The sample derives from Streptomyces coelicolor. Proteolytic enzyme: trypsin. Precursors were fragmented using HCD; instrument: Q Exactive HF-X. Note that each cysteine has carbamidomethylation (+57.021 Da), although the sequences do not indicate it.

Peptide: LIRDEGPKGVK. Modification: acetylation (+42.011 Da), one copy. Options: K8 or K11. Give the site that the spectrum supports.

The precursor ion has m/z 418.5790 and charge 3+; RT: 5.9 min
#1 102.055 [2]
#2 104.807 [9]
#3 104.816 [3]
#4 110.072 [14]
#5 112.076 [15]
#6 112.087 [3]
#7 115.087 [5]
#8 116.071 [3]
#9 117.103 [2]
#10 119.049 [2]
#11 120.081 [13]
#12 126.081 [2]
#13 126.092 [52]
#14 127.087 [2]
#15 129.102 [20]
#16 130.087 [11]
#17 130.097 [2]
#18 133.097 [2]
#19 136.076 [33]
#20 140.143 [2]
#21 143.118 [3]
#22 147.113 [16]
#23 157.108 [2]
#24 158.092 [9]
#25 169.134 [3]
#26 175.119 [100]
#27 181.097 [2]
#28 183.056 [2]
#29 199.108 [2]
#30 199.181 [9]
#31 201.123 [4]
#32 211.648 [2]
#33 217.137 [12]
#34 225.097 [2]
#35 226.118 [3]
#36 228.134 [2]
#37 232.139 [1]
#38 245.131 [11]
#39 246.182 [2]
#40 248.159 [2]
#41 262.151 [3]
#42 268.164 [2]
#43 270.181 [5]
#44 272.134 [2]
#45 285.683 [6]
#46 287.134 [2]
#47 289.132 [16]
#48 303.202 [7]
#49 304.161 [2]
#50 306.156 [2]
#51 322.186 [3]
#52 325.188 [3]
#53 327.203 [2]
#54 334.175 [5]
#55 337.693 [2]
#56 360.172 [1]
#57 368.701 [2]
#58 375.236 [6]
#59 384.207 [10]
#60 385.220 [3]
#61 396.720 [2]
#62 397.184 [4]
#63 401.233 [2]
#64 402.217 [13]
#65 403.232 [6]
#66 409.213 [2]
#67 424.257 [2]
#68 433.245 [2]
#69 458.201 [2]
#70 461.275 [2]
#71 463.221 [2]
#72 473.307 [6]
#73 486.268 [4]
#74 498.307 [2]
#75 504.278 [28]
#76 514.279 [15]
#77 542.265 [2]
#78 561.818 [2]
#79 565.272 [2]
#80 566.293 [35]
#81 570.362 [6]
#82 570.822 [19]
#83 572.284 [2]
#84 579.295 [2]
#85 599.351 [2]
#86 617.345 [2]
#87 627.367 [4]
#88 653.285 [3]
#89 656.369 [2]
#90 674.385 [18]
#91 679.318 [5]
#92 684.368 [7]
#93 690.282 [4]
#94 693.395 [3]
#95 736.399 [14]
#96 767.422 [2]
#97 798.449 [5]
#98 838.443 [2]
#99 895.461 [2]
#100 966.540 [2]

Modification site K8, peptide LIRDEGPK(+42.01)GVK. y1 at 147.113, y2 at 246.182 and y3 at 303.202 can be explained by K8 but not by K11.

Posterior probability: 0.99
Ions assigned: E immonium = 102.055, R-NH3 immonium = 112.087, K(ac)-NH3 immonium = 126.092, y1-H2O = 129.102, y1-NH3 = 130.087, K(ac) immonium = 143.118, y1 = 147.113, a2 = 199.181, y2 = 246.182, y5++ = 285.683, y3 = 303.202, b6-NH3++ = 334.175, y4 = 473.307, b4 = 498.307, y9++ = 514.279, y10-H2O++ = 561.818, y5 = 570.362, y10++ = 570.822, precursor++ = 627.367, a6 = 656.369, b6 = 684.368